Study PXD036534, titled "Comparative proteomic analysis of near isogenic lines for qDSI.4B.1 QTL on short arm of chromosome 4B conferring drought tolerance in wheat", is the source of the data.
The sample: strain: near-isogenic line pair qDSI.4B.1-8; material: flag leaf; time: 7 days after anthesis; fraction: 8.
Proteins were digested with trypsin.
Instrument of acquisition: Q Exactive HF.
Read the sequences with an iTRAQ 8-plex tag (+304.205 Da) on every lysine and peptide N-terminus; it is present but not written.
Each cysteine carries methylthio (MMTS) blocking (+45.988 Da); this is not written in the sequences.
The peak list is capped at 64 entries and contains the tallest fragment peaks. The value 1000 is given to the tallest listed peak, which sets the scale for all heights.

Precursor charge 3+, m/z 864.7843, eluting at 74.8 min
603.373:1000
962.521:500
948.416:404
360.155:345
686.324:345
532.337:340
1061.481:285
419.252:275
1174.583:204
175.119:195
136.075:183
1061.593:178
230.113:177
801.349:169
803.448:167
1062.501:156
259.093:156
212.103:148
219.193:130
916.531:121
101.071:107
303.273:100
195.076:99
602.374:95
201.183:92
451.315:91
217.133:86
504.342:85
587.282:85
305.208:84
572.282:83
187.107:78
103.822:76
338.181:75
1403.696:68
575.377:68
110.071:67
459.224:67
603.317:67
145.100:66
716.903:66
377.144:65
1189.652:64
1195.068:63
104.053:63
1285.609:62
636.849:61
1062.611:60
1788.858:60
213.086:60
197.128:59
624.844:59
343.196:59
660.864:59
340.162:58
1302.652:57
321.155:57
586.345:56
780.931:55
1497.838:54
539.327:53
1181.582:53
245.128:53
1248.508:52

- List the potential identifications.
  NLAPFDVQTQLLFDNAYYR, probability 99%

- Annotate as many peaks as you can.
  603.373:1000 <b3>
962.521:500 <b6>
948.416:404 <y7>
360.155:345 <int(PFD)>
686.324:345 <y5>
532.337:340 <b2>
1061.481:285 <unassigned>
419.252:275 <b1>
1174.583:204 <y9>
175.119:195 <y1>
136.075:183 <imm. Y>
1061.593:178 <b7>
230.113:177 <int(QT)>
801.349:169 <y6>
803.448:167 <unassigned>
1062.501:156 <unassigned>
259.093:156 <unassigned>
212.103:148 <int(QT-H2O)>
219.193:130 <unassigned>
916.531:121 <unassigned>
101.071:107 <imm. Q>
303.273:100 <unassigned>
195.076:99 <unassigned>
602.374:95 <unassigned>
201.183:92 <unassigned>
451.315:91 <unassigned>
217.133:86 <int(PF-CO)>
504.342:85 <a2>
587.282:85 <int(PFDVQ)>
305.208:84 <unassigned>
572.282:83 <y4>
187.107:78 <unassigned>
103.822:76 <unassigned>
338.181:75 <y2>
1403.696:68 <y11>
575.377:68 <a3>
110.071:67 <unassigned>
459.224:67 <int(PFDV)>
603.317:67 <unassigned>
145.100:66 <unassigned>
716.903:66 <unassigned>
377.144:65 <int(FDN)>
1189.652:64 <b8>
1195.068:63 <unassigned>
104.053:63 <unassigned>
1285.609:62 <y10-NH3>
636.849:61 <unassigned>
1062.611:60 <unassigned>
1788.858:60 <unassigned>
213.086:60 <unassigned>
197.128:59 <unassigned>
624.844:59 <unassigned>
343.196:59 <int(TQL)>
660.864:59 <unassigned>
340.162:58 <unassigned>
1302.652:57 <y10>
321.155:57 <y2-NH3>
586.345:56 <b3-NH3>
780.931:55 <unassigned>
1497.838:54 <unassigned>
539.327:53 <unassigned>
1181.582:53 <unassigned>
245.128:53 <int(PF)>
1248.508:52 <unassigned>

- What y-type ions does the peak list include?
  y1, y2, y4, y5, y6, y7, y9, y10 and y11.

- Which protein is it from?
  Peroxidase (CFC21_091210, A0A9R1MST0), residues 236 to 254 (other genes whose proteins hold it: 1).

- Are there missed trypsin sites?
  No site was missed.